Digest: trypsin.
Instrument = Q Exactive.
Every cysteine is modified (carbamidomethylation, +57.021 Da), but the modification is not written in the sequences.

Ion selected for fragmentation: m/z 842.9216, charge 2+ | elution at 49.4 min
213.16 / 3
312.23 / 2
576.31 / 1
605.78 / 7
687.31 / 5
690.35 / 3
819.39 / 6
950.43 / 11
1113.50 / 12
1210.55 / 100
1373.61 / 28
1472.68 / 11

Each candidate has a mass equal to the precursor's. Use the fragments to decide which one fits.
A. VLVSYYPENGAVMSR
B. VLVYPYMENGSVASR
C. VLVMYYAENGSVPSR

VLVYPYMENGSVASR (B).

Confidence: secure
Marked peaks:
* 213.16 = b2
* 312.23 = b3
* 576.31 = y6
* 605.78 = y11^2+
* 687.31 = y12^2+
* 690.35 = y7
* 819.39 = y8
* 950.43 = y9
* 1113.50 = y10
* 1210.55 = y11
* 1373.61 = y12
* 1472.68 = y13